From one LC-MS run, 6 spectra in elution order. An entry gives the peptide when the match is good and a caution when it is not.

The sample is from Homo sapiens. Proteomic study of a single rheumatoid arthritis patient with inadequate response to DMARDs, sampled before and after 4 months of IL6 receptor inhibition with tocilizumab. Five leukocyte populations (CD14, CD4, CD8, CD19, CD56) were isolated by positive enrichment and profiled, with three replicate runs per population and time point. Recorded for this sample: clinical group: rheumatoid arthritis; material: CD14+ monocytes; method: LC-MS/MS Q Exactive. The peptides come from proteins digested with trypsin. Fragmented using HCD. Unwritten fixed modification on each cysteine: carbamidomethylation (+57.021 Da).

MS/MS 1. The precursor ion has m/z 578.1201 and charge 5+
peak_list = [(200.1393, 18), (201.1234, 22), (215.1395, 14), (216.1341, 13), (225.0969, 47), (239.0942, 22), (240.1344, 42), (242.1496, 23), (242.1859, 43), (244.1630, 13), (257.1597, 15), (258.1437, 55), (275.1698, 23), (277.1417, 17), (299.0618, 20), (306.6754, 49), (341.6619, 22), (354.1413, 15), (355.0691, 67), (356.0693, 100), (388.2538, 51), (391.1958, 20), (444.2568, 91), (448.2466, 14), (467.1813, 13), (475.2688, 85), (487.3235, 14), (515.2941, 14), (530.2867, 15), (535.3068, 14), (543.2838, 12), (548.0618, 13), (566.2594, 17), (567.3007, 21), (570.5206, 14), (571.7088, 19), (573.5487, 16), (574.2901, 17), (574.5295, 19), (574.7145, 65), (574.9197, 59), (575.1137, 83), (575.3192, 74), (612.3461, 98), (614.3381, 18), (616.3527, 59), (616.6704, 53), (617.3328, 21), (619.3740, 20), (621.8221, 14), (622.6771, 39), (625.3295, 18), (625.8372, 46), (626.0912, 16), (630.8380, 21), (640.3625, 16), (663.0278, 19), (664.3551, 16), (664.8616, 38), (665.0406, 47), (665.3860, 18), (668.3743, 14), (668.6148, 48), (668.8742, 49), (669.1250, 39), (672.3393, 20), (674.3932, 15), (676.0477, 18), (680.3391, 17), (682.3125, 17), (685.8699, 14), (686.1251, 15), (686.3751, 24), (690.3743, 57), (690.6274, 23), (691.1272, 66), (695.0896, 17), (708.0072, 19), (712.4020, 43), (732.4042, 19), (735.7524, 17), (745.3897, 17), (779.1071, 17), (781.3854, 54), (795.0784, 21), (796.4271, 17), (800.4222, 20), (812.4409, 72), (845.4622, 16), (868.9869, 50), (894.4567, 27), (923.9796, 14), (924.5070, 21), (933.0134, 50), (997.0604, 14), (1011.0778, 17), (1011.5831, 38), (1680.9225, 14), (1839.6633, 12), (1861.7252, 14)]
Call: KSHEAEVLKQLAEKREHEKEVLQK, very strong
Molecular formula: C125H212N38O40 | Theoretical neutral mass: 2885.5723 Da | Mass error: -2.8 ppm | Matched intensity: 32% | Cleavages seen: 13 of 23 | Neutral mass: 2885.564 Da
Peak identities:
* 216.1341 = b2
* 244.1630 = y4²⁺
* 257.1597 = y2-H2O
* 258.1437 = y2-NH3
* 275.1698 = y2
* 277.1417 = b5²⁺
* 341.6619 = b6²⁺
* 354.1413 = int(SHE)
* 388.2538 = y3
* 391.1958 = b7²⁺
* 475.2688 = y11³⁺
* 487.3235 = y4
* 543.2838 = int(EKRE)
* 567.3007 = b10-NH3²⁺
* 574.5295 = prec-H2O⁵⁺
* 574.7145 = prec-NH3⁵⁺
* 574.9197 = prec-NH3⁵⁺ M+1
* 665.0406 = y16³⁺
* 682.3125 = b6
* 712.4020 = y11²⁺
* 732.4042 = b13²⁺
* 735.7524 = y18³⁺
* 781.3854 = b7
* 812.4409 = y13²⁺
* 845.4622 = y21³⁺
* 868.9869 = y14²⁺
* 894.4567 = b8
* 924.5070 = y15-NH3²⁺
* 933.0134 = y15²⁺
* 997.0604 = y16²⁺

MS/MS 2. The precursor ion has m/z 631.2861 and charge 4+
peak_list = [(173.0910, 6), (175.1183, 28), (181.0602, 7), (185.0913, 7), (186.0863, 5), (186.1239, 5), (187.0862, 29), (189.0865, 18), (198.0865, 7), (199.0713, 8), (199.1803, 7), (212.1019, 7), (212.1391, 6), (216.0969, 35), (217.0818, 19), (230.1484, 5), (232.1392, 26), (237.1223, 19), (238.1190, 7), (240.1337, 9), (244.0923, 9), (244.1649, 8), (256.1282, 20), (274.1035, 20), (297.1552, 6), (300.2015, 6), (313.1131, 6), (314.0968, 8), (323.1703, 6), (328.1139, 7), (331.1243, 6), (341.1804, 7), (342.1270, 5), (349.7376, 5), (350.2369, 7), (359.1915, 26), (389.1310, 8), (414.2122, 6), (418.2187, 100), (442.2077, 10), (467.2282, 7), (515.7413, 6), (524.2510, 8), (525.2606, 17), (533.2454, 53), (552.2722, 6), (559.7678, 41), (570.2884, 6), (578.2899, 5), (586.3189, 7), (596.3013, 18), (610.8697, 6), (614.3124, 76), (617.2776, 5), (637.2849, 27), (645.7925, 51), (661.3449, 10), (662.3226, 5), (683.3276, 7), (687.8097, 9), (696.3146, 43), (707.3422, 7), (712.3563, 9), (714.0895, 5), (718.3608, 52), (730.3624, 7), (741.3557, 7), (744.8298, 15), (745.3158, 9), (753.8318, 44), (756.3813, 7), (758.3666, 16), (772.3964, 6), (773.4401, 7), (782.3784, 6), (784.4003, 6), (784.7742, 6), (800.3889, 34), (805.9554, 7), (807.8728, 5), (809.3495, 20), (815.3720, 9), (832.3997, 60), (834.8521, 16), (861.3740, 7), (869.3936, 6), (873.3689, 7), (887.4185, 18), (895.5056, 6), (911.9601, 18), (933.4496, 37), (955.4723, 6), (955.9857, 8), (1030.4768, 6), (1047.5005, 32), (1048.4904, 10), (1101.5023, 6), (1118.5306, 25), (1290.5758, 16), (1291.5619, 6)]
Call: KTEPSAWSQDTGDANTNGKDWGR via the M+1 peak, strong
Molecular formula: C105H157N33O40 | Theoretical neutral mass: 2520.1266 Da | Matched intensity: 76% | Cleavages seen: 19 of 22 | Neutral mass: 2521.115 Da (M+1 peak)
Peak identities:
* 175.1183 = y1
* 185.0913 = int(PS)
* 186.0863 = int(AN)
* 186.1239 = int(GK)
* 189.0865 = int(DT-CO)
* 198.0865 = int(SQ-H2O)
* 199.0713 = int(DT-H2O)
* 212.1391 = b2-H2O
* 216.0969 = int(SQ)
* 217.0818 = int(DT)
* 230.1484 = b2
* 232.1392 = y2
* 238.1190 = int(PSA-H2O)
* 244.0923 = int(QD)
* 256.1282 = int(PSA)
* 274.1035 = int(DTG)
* 313.1131 = int(SQD-H2O)
* 331.1243 = int(SQD)
* 341.1804 = b3-H2O
* 359.1915 = b3
* 389.1310 = int(DTGD)
* 418.2187 = y3
* 442.2077 = int(PSAW)
* 467.2282 = y8²⁺
* 515.7413 = y9-NH3²⁺
* 524.2510 = y9²⁺
* 525.2606 = b5-H2O
* 533.2454 = y4
* 559.7678 = y10²⁺
* 586.3189 = a6
* 596.3013 = b6-H2O
* 614.3124 = b6
* 617.2776 = y11²⁺
* 637.2849 = y12-NH3²⁺
* 645.7925 = y12²⁺
* 661.3449 = y5
* 687.8097 = y13-NH3²⁺
* 696.3146 = y13²⁺
* 718.3608 = y6
* 744.8298 = y14-H2O²⁺
* 745.3158 = y14-NH3²⁺
* 753.8318 = y14²⁺
* 772.3964 = a7
* 782.3784 = b7-H2O
* 800.3889 = b7
* 809.3495 = y15-NH3²⁺
* 815.3720 = y7-NH3
* 832.3997 = y7
* 861.3740 = y16²⁺
* 887.4185 = b8
* 933.4496 = y8
* 1047.5005 = y9
* 1101.5023 = y10-NH3
* 1118.5306 = y10
* 1290.5758 = y12

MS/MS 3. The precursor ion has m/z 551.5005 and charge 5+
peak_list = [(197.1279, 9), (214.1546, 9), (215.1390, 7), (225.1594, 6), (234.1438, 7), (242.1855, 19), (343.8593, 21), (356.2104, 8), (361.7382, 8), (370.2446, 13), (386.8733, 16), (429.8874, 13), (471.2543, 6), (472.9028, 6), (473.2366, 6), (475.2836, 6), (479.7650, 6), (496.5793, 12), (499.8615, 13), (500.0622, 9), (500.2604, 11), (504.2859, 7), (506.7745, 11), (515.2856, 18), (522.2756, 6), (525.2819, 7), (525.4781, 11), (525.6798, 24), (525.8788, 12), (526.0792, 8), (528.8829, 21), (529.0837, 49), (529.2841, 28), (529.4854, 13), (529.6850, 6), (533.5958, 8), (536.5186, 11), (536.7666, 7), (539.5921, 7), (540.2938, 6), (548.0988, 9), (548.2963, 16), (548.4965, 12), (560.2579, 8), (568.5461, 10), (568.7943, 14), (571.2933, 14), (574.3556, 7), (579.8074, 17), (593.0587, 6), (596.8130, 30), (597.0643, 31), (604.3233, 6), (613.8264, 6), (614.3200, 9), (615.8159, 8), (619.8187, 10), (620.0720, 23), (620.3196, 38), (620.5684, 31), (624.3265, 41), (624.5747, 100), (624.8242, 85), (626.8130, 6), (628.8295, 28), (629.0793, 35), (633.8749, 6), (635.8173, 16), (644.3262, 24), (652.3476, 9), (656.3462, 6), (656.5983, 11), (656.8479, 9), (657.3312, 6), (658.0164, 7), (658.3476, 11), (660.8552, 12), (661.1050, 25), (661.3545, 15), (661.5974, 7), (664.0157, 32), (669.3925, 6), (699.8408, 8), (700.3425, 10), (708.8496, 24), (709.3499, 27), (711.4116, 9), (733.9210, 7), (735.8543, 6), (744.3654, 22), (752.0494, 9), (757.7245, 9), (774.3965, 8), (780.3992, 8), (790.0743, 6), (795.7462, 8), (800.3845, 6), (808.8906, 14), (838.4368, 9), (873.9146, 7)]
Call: LKQLKRQLEEAEEEAQRANASRR, strong
Molecular formula: C113H197N41O39 | Theoretical neutral mass: 2752.4692 Da | Mass error: -1.1 ppm | Matched intensity: 36% | Cleavages seen: 11 of 22 | Neutral mass: 2752.466 Da
Peak identities:
* 225.1594 = b2-NH3
* 242.1855 = b2
* 343.8593 = y9³⁺
* 370.2446 = b3
* 386.8733 = y10³⁺
* 429.8874 = y11³⁺
* 471.2543 = y8-NH3²⁺
* 472.9028 = y12³⁺
* 473.2366 = y12³⁺ M+1
* 479.7650 = y8²⁺
* 496.5793 = y13³⁺
* 506.7745 = y9-NH3²⁺
* 515.2856 = y9²⁺
* 528.8829 = y22⁵⁺
* 529.0837 = y22⁵⁺ M+1
* 529.2841 = y22⁵⁺ M+2
* 529.4854 = y22⁵⁺ M+3
* 539.5921 = y14³⁺
* 548.0988 = prec-NH3⁵⁺
* 548.2963 = prec-NH3⁵⁺ M+1
* 548.4965 = prec-NH3⁵⁺ M+2
* 571.2933 = y10-NH3²⁺
* 579.8074 = y10²⁺
* 633.8749 = b10²⁺
* 635.8173 = y11-NH3²⁺
* 644.3262 = y11²⁺
* 657.3312 = y6-NH3
* 669.3925 = b11²⁺
* 699.8408 = y12-H2O²⁺
* 700.3425 = y12-NH3²⁺
* 708.8496 = y12²⁺
* 709.3499 = y12²⁺ M+1
* 733.9210 = b12²⁺
* 735.8543 = y13-NH3²⁺
* 744.3654 = y13²⁺
* 757.7245 = y19³⁺
* 800.3845 = y14-NH3²⁺
* 808.8906 = y14²⁺

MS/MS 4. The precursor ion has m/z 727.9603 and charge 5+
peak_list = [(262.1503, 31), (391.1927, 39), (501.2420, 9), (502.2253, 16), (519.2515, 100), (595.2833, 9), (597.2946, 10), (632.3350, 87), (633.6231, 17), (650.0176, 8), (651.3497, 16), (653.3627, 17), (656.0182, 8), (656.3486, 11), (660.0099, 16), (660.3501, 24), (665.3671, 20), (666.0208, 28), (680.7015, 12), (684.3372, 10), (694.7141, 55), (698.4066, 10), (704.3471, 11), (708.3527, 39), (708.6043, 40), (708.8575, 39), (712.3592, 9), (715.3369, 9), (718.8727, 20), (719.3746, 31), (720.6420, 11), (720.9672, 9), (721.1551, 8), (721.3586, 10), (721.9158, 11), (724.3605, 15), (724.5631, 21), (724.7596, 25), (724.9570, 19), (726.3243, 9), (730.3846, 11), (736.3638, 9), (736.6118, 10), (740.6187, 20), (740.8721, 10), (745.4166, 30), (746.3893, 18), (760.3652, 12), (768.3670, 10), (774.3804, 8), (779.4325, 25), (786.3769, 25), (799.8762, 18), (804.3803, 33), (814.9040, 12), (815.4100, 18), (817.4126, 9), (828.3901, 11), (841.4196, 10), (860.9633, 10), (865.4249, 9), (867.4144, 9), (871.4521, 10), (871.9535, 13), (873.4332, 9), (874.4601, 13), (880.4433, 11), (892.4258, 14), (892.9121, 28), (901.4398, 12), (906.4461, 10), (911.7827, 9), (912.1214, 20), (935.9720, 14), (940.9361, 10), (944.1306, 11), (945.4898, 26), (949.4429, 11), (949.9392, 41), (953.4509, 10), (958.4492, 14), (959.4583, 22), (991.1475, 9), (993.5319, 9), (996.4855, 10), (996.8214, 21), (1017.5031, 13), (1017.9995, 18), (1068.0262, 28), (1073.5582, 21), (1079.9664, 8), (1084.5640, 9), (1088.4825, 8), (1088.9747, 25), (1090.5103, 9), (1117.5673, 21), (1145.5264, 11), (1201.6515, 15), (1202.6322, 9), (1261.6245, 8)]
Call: QQEEKIEKMRAEDGENYDIKKQAEILQESR, strong
Molecular formula: C152H251N45O56S | Theoretical neutral mass: 3634.7897 Da | Mass error: -6.8 ppm | Matched intensity: 36% | Cleavages seen: 12 of 29 | Neutral mass: 3634.765 Da
Peak identities:
* 262.1503 = y2
* 391.1927 = y3
* 501.2420 = y4-H2O
* 502.2253 = y4-NH3
* 519.2515 = y4
* 632.3350 = y5
* 721.9158 = y12²⁺
* 724.3605 = prec-H2O⁵⁺
* 724.5631 = prec-NH3⁵⁺
* 724.7596 = prec-NH3⁵⁺ M+1
* 724.9570 = prec-NH3⁵⁺ M+2
* 745.4166 = y6
* 779.4325 = y13²⁺
* 799.8762 = b13-NH3²⁺
* 828.3901 = b14-NH3²⁺
* 860.9633 = y14²⁺
* 867.4144 = b7-H2O
* 874.4601 = y7
* 892.9121 = b15-NH3²⁺
* 945.4898 = y8
* 949.4429 = b16-H2O²⁺
* 958.4492 = b16²⁺
* 1073.5582 = y9
* 1088.4825 = b18-H2O²⁺
* 1088.9747 = b18-NH3²⁺
* 1145.5264 = b19-NH3²⁺
* 1201.6515 = y10

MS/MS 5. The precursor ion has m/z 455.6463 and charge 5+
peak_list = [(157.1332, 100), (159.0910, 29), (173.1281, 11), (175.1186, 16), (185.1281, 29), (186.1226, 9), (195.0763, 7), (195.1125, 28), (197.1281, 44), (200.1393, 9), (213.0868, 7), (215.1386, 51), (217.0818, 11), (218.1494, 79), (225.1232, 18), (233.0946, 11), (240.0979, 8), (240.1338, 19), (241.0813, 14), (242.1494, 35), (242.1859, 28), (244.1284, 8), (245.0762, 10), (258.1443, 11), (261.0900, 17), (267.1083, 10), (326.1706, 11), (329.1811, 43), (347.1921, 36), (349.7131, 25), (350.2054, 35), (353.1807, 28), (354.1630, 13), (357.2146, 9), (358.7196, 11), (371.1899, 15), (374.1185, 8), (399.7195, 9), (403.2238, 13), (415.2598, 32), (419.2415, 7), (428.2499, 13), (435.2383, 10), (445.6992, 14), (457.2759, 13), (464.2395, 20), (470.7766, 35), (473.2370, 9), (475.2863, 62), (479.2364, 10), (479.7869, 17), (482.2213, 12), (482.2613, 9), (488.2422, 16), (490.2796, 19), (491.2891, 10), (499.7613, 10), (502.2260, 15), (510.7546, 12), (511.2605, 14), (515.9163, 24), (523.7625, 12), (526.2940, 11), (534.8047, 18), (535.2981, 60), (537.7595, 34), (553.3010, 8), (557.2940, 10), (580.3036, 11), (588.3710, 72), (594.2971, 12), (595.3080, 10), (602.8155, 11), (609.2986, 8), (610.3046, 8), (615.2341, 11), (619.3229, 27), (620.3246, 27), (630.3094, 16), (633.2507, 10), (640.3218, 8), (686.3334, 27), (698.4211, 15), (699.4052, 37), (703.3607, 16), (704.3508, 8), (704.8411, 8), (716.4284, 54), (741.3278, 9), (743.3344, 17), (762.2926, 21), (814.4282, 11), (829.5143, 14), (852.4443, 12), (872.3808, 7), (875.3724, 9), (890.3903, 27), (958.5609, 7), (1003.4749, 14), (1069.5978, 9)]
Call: ALKDEEKMELQEIQLKEAK via the M+1 peak, strong
Molecular formula: C98H169N25O34S | Theoretical neutral mass: 2272.1984 Da | Matched intensity: 57% | Cleavages seen: 15 of 18 | Neutral mass: 2273.195 Da (M+1 peak)
Peak identities:
* 157.1332 = a2
* 185.1281 = b2
* 200.1393 = y2-H2O
* 217.0818 = int(DE-CO)
* 218.1494 = y2
* 233.0946 = int(ME-CO)
* 240.1338 = int(EK-H2O)
* 242.1494 = int(LQ)
* 242.1859 = int(LK)
* 244.1284 = int(KD)
* 245.0762 = int(DE)
* 258.1443 = int(EK)
* 261.0900 = int(ME)
* 329.1811 = y3-H2O
* 347.1921 = y3
* 349.7131 = y6-H2O²⁺
* 350.2054 = y6-NH3²⁺
* 353.1807 = int(ELQ-H2O)
* 357.2146 = int(LKD)
* 358.7196 = y6²⁺
* 371.1899 = int(ELQ)
* 374.1185 = int(DEE)
* 415.2598 = y7²⁺
* 428.2499 = b4
* 457.2759 = y4-H2O
* 470.7766 = y8-H2O²⁺
* 473.2370 = b8²⁺
* 475.2863 = y4
* 534.8047 = y9-H2O²⁺
* 535.2981 = y9-NH3²⁺
* 537.7595 = b9²⁺
* 557.2940 = b5
* 588.3710 = y5
* 594.2971 = b10²⁺
* 686.3334 = b6
* 698.4211 = y6-H2O
* 699.4052 = y6-NH3
* 716.4284 = y6
* 814.4282 = b7
* 829.5143 = y7
* 958.5609 = y8

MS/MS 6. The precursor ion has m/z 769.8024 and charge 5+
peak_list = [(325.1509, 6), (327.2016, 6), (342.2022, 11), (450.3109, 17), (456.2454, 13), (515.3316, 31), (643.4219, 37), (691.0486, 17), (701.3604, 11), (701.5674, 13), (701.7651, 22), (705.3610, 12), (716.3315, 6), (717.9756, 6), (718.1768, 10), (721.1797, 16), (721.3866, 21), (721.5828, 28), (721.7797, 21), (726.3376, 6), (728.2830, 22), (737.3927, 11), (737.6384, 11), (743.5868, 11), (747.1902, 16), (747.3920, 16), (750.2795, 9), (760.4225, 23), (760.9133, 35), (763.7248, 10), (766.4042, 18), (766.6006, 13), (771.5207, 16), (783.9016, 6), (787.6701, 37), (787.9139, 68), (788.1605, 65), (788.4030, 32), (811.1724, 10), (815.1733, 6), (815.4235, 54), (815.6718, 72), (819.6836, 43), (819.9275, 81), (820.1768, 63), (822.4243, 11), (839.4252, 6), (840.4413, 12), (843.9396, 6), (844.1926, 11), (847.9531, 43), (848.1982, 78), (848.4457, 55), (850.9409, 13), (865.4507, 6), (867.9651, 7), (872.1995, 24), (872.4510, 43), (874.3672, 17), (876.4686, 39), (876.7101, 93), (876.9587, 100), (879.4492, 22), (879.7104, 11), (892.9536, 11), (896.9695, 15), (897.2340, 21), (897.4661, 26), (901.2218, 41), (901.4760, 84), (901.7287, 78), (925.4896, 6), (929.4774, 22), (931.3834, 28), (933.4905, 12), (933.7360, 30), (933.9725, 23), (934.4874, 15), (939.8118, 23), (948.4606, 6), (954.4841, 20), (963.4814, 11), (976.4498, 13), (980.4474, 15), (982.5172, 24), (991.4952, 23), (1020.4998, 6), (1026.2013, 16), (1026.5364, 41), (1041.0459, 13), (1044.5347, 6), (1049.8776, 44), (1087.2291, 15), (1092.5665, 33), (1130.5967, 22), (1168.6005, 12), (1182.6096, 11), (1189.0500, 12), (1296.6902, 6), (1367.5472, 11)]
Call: LEVNLQ[+0.9840]AMKAQFERDLQGRDEQSEEKKKQLVR, very weak; else LEVNLQAMKAQFERDLQ[+0.9840]GRDEQSEEKKKQLVR, very weak; else LEVNLQAMKAQ[+0.9840]FERDLQGRDEQSEEKKKQLVR, very weak; else LEVNLQAMKAQFERDLQGRDEQ[+0.9840]SEEKKKQLVR, very weak
Neutral mass: 3843.976 Da
Peak identities for the first candidate:
* 342.2022 = b3
* 450.3109 = y7²⁺
* 456.2454 = b4
* 515.3316 = y4
* 643.4219 = y5
* 691.0486 = y17³⁺
* 701.5674 = y29⁵⁺
* 701.7651 = y29⁵⁺ M+1
* 747.1902 = y31⁵⁺
* 747.3920 = y31⁵⁺ M+1
* 766.4042 = prec-NH3⁵⁺
* 766.6006 = prec-NH3⁵⁺ M+1
* 771.5207 = y6
* 939.8118 = y23³⁺
* 982.5172 = y24³⁺
* 1026.2013 = y25³⁺
* 1026.5364 = y25³⁺ M+1
* 1049.8776 = y26³⁺
* 1130.5967 = y28³⁺
* 1168.6005 = y29³⁺